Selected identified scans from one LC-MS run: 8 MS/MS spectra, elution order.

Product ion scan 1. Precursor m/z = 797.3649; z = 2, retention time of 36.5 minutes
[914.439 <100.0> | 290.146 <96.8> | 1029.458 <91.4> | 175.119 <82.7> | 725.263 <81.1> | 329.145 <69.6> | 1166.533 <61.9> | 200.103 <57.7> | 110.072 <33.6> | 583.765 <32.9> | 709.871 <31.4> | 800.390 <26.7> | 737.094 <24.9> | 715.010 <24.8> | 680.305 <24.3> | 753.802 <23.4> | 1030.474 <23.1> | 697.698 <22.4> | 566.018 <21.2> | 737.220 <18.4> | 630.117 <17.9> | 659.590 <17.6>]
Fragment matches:
110.07 → Imm-H
175.12 → y1
200.10 → b2
290.15 → y2
329.15 → b3
583.77 → y10^2
680.31 → b6
800.39 → y7
914.44 → y8
1029.46 → y9
1166.53 → y10
Putative peptide: AQEVHDNGPQLDDR
ID confidence: 99%

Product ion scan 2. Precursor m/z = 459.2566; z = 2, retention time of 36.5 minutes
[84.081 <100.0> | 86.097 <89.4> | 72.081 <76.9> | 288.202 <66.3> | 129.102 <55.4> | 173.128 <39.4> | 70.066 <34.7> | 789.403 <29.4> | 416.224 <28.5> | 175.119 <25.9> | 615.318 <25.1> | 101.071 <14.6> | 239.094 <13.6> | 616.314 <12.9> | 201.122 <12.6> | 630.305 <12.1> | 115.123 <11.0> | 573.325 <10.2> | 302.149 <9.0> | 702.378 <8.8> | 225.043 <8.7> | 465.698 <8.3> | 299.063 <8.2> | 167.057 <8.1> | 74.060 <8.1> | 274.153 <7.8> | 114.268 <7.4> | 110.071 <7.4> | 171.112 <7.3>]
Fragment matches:
84.08 → Imm-K-NH3
86.10 → Imm-L/I
175.12 → y1
288.20 → y2
573.33 → y5
630.31 → b6
702.38 → y6
789.40 → y7
Putative peptide: KSEGIDLR
ID confidence: 99%

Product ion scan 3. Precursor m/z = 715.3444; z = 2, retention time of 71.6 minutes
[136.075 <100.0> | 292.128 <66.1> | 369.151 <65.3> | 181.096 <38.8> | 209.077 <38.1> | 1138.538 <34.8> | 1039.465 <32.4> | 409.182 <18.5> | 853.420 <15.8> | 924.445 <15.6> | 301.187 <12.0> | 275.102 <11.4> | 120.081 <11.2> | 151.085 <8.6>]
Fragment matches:
120.08 → Imm-F
136.08 → Imm-Y
275.10 → b2-NH3
292.13 → b2
301.19 → y3
853.42 → y9
924.45 → y10
1039.47 → y11
1138.54 → y12
Putative peptide: YQVDAGGGAFYGPK
ID confidence: 90%

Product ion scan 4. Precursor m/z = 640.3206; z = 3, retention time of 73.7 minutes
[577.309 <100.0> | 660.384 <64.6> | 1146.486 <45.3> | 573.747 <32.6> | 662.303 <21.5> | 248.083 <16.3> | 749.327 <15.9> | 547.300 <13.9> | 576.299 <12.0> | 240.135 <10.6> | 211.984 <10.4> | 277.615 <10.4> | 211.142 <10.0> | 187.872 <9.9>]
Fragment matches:
211.14 → b2
547.30 → int(PQLAH)
573.75 → y11^2
577.31 → b11-NH3^2
660.38 → b6
662.30 → y6
749.33 → y7
1146.49 → y11
Putative peptide: LPQLAHIPDGQSGEEAEK
ID confidence: 90%

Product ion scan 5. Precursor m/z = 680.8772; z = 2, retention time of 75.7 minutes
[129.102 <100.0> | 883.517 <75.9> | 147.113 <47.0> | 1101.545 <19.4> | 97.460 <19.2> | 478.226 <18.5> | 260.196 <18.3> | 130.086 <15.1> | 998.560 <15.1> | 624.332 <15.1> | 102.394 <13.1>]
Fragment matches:
129.10 → y1-H2O
130.09 → y1-NH3
147.11 → y1
260.20 → y2
478.23 → b4
624.33 → int(PIVQAD)
883.52 → y8
998.56 → y9
1101.55 → b10
Putative peptide: KFSDPIVQADIK
ID confidence: 90%

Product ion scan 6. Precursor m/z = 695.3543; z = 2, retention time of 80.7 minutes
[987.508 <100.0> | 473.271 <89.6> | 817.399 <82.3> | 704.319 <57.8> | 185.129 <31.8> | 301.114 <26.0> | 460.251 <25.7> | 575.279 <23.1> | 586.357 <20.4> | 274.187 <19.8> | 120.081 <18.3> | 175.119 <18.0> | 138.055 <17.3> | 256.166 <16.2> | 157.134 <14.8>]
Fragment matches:
157.13 → a2
175.12 → y1
185.13 → b2
256.17 → b3
274.19 → y2
460.25 → y4
575.28 → y5
704.32 → y6
817.40 → y7
987.51 → y9
Putative peptide: LAAM(+15.99)GLLEDGEVR
ID confidence: 99%

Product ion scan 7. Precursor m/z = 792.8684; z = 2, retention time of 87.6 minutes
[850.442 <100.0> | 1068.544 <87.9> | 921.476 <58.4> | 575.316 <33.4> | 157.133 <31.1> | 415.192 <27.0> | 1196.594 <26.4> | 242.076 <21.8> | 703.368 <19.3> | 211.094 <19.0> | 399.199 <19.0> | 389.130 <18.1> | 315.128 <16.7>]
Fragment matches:
242.08 → b3-H2O
315.13 → int(GEQ)
389.13 → b4
575.32 → y5
703.37 → y6
850.44 → y7
921.48 → y8
1068.54 → y9
1196.59 → y10
Putative peptide: DSGEQFAFQAEVTR
ID confidence: 90%

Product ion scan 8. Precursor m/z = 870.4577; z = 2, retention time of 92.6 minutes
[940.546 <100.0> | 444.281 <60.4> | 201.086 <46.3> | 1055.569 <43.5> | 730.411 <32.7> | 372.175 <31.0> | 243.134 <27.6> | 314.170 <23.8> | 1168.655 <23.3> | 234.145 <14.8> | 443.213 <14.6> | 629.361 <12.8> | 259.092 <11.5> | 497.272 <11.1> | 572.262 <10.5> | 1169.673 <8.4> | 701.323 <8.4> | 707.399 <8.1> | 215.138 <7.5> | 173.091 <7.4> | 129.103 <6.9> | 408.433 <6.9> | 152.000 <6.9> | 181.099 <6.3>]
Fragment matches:
129.10 → y1-H2O
173.09 → a2
201.09 → b2
215.14 → int(IT)
234.15 → y2
243.13 → int(EL)
259.09 → int(EE)
314.17 → b3
372.18 → int(ELE)
443.21 → b4
444.28 → y4
497.27 → int(PITGQ)
629.36 → y6
730.41 → y7
940.55 → y9
1055.57 → y10
1168.66 → y11
Putative peptide: AELEEIDPITGQPISK
ID confidence: 99%

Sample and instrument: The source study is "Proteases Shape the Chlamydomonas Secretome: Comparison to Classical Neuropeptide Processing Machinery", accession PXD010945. The sample was taken from Chlamydomonas reinhardtii. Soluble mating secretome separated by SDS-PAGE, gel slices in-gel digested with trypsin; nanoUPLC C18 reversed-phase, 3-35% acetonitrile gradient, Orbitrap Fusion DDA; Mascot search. Sample conditions: material: soluble secretome of mating gametes; extract: SDS-PAGE gel slice, tryptic digest. Protease for the digest: trypsin. These spectra were measured on Orbitrap Fusion.